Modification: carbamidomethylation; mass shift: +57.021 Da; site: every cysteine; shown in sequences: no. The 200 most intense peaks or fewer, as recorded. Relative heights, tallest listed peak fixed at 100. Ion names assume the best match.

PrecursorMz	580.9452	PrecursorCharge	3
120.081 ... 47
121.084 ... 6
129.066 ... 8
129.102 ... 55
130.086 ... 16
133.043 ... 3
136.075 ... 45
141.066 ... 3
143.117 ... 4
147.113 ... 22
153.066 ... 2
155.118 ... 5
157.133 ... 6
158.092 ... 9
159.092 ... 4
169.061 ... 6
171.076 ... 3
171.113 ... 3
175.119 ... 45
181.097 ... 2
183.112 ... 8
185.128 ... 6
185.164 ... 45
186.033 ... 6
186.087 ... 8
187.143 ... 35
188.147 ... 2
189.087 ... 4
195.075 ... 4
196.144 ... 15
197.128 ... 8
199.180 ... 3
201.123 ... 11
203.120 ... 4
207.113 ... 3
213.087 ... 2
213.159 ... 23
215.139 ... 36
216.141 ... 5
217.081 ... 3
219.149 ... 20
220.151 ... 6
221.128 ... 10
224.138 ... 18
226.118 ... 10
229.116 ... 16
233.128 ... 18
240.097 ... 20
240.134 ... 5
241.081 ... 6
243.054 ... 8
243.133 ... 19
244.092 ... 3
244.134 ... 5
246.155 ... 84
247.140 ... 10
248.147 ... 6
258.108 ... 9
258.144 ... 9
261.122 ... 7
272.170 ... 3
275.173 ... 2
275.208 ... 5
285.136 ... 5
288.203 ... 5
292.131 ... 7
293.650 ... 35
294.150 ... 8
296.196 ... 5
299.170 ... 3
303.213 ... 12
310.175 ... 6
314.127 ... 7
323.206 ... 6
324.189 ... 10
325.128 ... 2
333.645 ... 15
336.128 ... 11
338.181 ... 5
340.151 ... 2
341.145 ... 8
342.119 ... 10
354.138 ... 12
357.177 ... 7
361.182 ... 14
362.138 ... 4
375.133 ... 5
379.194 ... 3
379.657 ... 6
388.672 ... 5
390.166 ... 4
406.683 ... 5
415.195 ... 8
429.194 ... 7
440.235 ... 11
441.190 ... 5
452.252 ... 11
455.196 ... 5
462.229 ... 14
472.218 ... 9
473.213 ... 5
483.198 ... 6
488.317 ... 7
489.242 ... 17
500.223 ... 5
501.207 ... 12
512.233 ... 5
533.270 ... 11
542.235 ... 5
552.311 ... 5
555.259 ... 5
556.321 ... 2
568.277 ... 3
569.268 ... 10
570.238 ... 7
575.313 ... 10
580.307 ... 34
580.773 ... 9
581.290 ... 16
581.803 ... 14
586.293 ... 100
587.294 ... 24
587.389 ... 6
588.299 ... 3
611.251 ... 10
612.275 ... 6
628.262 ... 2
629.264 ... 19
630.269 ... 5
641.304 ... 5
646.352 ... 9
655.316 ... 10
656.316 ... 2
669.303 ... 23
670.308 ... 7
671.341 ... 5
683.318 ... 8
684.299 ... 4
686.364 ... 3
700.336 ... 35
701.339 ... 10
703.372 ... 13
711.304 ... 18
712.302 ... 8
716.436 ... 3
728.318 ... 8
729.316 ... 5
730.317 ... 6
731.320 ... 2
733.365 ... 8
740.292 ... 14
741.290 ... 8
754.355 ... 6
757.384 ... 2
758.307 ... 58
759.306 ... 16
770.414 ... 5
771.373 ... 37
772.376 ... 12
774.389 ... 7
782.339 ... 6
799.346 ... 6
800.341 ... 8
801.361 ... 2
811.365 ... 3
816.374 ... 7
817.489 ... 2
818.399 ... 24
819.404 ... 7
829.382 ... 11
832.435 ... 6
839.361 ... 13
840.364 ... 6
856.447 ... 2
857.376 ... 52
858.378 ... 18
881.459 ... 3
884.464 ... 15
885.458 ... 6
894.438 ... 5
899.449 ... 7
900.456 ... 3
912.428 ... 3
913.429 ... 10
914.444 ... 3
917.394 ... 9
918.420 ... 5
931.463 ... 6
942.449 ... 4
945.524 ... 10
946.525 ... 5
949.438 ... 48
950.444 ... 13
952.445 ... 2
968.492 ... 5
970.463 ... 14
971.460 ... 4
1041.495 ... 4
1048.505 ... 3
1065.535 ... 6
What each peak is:
175.119	y1 +R
246.155	y2 +A
361.182	y3 +D
181.097	y3 2+
489.242	y4 +Q
586.293	y5 +P
293.650	y5 2+
700.336	y6 +N
771.373	y7 +A
884.464	y8 +L
217.081	b2 +ES
354.138	b3 +H
501.207	b4 +F
629.264	b5 +Q
758.307	b6 +E
379.657	b6 2+
857.376	b7 +V
429.194	b7 2+
970.463	b8 +L
1041.495	b9 +A
158.092	y1-NH3
472.218	y4-NH3
568.277	y5-H2O
569.268	y5-NH3
285.136	y5-NH3 2+
336.128	b3-H2O
483.198	b4-H2O
611.251	b5-H2O
740.292	b6-H2O
839.361	b7-H2O
952.445	b8-H2O
189.087	a2
473.213	a4
730.317	a6
829.382	a7
157.133	internal-LA-CO
185.128	internal-LA
185.164	internal-VL-CO
186.087	internal-AN
201.123	internal-EV-CO
213.159	internal-VL
226.118	internal-PQ
229.116	internal-EV
240.097	internal-QE-H2O
244.092	internal-QD
258.108	internal-QE
299.170	internal-LAN
341.145	internal-PQD
357.177	internal-QEV
500.223	internal-SHFQ
542.235	internal-HFQE
120.081	immonium F
121.084	immonium F isotope
294.150	y5 2+ isotope
587.294	y5 isotope
588.299	y5 2nd isotope
630.269	b5 isotope
701.339	y6 isotope
731.320	a6 isotope
741.290	b6-H2O isotope
759.306	b6 isotope
772.376	y7 isotope
840.364	b7-H2O isotope
858.378	b7 isotope
971.460	b8 isotope
Peptide: ESHFQEVLANPQDAR, 99%
Modified residues: none
Formula: C74H113N23O26
Calculated monoisotopic mass: 1739.8227 Da
Mass error: -5.1 ppm
Share of listed intensity explained: 47%
Backbone bonds with an ion: 13 of 14
Source protein: Coiled-coil domain-containing protein 136 (Ccdc136, Q3TVA9)
Residues: 649-663
Measured neutral mass: 1739.814 Da
Order taken from the database: E1-S2

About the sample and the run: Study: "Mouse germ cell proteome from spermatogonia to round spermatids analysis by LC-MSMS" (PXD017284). The material is from Mus musculus. The sample: material: male germ cells; time: round spermatids; fraction: fraction 1. Digestion enzyme: trypsin. The fragmentation method was HCD, and the measurements were made on Q Exactive HF.